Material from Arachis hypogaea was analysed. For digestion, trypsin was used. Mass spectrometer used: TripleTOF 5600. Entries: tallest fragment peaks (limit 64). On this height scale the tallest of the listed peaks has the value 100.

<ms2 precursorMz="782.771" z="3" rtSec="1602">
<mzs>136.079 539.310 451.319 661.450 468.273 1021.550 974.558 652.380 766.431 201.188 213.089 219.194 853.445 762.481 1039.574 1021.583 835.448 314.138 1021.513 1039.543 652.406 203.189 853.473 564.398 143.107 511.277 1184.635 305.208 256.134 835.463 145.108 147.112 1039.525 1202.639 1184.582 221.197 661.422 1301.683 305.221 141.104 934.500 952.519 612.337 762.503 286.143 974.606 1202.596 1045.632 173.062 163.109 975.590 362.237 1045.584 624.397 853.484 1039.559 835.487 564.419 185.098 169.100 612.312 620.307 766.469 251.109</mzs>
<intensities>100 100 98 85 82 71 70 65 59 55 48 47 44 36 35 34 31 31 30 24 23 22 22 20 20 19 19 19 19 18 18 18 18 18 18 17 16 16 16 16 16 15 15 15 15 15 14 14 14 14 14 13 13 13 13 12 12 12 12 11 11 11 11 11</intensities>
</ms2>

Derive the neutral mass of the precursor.
2345.291 Da; that is (m/z − 1.00728) times 3.

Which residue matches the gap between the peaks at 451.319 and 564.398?
The spacing comes out at 113.079. That corresponds to leucine or isoleucine (L/I), residue mass 113.084.

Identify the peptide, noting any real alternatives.
(+304.21)-YAINSVSYVAPDTPLK(+304.21)
Estimated confidence: 99%
Not ruled out: none

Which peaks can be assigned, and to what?
  314.138 int. PDT
  451.319 y1
  468.273 b1
  539.310 b2
  564.398 y2
  624.397 a3
  652.406 b3
  661.450 y3
  762.503 y4
  766.431 b4
  835.463 b5-H2O
  853.473 b5
  1021.550 b7-H2O
  1039.574 b7
  1045.632 y7
  1184.635 b8-H2O
  1202.639 b8
  1301.683 b9

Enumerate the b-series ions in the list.
b1, b2, b3, b4, b5, b7, b8 and b9.